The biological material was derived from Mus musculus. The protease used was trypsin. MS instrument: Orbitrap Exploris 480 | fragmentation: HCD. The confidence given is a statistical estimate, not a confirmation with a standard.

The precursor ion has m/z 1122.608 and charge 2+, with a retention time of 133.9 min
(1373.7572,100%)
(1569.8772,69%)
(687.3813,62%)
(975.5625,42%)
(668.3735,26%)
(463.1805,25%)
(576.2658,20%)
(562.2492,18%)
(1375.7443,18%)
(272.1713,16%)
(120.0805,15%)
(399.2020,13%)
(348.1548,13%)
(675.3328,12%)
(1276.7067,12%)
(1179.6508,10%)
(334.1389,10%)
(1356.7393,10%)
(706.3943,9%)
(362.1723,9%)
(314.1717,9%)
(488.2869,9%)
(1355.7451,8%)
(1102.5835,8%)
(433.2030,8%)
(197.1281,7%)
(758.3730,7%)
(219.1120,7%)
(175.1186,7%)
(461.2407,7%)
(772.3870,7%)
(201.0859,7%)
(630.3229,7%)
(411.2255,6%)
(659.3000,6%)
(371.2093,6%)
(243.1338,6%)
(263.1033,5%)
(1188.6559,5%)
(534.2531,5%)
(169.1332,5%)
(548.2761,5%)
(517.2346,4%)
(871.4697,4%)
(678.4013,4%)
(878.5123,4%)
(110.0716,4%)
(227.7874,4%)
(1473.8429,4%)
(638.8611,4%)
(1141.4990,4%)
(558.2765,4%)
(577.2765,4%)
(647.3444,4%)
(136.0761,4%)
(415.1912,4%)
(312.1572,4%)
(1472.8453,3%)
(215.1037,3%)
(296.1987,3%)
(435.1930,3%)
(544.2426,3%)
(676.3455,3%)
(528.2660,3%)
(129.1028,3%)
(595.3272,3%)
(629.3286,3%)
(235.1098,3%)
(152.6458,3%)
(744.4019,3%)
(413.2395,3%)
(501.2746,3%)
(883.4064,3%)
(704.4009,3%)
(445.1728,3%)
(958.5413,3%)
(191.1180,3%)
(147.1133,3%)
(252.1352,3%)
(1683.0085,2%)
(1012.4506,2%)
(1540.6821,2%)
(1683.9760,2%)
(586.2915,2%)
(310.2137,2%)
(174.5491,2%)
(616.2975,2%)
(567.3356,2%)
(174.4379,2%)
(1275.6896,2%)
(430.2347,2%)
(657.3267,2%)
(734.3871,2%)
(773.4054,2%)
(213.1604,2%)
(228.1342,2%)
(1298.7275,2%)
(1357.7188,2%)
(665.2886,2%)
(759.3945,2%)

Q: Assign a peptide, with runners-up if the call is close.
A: VDFAELPVPPGFPPIPGLEPR - 99%

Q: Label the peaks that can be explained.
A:
175.12	y1+
272.17	y2+
668.37	y6+
878.51	y8+
975.56	y9+
1179.65	y11+
1276.71	y12+
638.86	y12++
1373.76	y13+
687.38	y13++
1569.88	y15+
215.10	b2+
362.17	b3+
433.20	b4+
562.25	b5+
675.33	b6+
772.39	b7+
958.54	y9-NH3+
1355.75	y13-H2O+
1356.74	y13-NH3+
415.19	b4-H2O+
544.24	b5-H2O+
657.33	b6-H2O+
534.25	a5+
647.34	a6+
169.13	int(PV-CO)
191.12	int(FA-CO)
197.13	int(PV)
201.09	int(AE)
219.11	int(FA)
235.11	int(DF-CO)
243.13	int(EL)
252.14	int(PPG)
263.10	int(DF)
310.21	int(LPV)
314.17	int(AEL)
334.14	int(DFA)
348.15	int(FAE)
399.20	int(PPGF)
411.23	int(AELP)
461.24	int(FAEL)
463.18	int(DFAE)
595.33	int(PVPPGF)
120.08	imm. F

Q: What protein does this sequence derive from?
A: Coiled-coil and C2 domain-containing protein 1B (Cc2d1b, Q8BRN9), residues 432 to 452.

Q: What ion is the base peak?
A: That's y13+ at m/z 1373.7572, in other words the last 13 residues (PPGFPPIPGLEPR), charge 1+.